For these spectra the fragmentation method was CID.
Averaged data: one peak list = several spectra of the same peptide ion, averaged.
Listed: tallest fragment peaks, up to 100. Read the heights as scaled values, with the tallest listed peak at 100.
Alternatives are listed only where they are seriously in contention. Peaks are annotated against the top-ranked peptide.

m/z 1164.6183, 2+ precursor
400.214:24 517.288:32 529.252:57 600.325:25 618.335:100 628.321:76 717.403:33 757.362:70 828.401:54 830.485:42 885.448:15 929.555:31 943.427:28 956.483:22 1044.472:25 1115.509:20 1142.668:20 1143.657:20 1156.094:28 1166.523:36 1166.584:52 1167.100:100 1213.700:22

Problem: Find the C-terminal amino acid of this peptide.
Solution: Lysine, written K.

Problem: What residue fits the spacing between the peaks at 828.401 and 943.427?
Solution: A gap of 115.026 fits aspartate (D), residue mass 115.027.

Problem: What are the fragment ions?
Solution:
b4	400.21
y5	517.29
b5	529.25
y6-H2O	600.33
y6	618.34
b6	628.32
y7	717.40
b7	757.36
b8	828.40
y8	830.49
y9	929.56
b9	943.43
y19-NH3^2	956.48
b10	1044.47
b11	1115.51
y11	1142.67
y11 13C	1143.66
p-NH3^2	1156.09
y12	1213.70

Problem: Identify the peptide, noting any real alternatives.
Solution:
1. SAIQEVEADTAANVVLVTSSVPK, 0.99

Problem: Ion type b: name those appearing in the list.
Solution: b4, b5, b6, b7, b8, b9, b10 and b11.

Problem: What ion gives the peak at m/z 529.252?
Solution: The peak at m/z 529.252 is assigned to b5, which represents the first 5 residues (SAIQE), charge 1+.